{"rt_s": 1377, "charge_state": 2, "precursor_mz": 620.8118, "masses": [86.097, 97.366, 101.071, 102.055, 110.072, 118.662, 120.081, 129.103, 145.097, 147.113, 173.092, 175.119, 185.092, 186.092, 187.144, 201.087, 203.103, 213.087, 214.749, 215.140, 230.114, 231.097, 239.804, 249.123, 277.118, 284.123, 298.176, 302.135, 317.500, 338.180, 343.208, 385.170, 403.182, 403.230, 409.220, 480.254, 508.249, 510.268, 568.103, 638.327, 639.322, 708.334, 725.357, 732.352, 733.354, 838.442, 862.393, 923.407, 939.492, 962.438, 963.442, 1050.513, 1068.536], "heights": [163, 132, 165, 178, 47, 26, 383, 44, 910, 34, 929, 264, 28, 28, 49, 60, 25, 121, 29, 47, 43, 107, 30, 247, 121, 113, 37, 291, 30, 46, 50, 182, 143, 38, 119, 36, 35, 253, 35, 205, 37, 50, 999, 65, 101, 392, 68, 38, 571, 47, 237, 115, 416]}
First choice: TAETLSQTAYR, 0.99
Mods: none
Chemical formula: C52H85N15O20
Calculated mass: 1239.6095 Da
Precursor error: -0.4 ppm
Backbone bonds with an ion: 9 of 10
Protein match: Transcriptional regulator, GntR family (Pden_3435, A1B7L2)
Protein's organism: Paracoccus denitrificans
What each peak is: 86.097: Imm-L/I, 101.071: Imm-Q, 102.055: Imm-E, 145.097: a2, 173.092: b2, 175.119: y1, 187.144: int. TL-CO, 201.087: int. AE, 203.103: int. ET-CO, 213.087: int. ET-H2O, 215.140: int. TL, 230.114: int. QT, 231.097: int. ET, 284.123: b3-H2O, 302.135: b3, 338.180: y2, 385.170: b4-H2O, 403.182: b4, 409.220: y3, 510.268: y4, 638.327: y5, 708.334: y6-NH3, 725.357: y6, 838.442: y7, 939.492: y8, 1050.513: y9-H2O, 1068.536: y9

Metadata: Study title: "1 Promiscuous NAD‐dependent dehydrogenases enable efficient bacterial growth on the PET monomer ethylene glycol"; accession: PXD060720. Derived from Paracoccus denitrificans SD1. Sample details: material: cells. Peptides were generated by digestion with trypsin. Spectra from Orbitrap Exploris 480, fragmentation method HCD.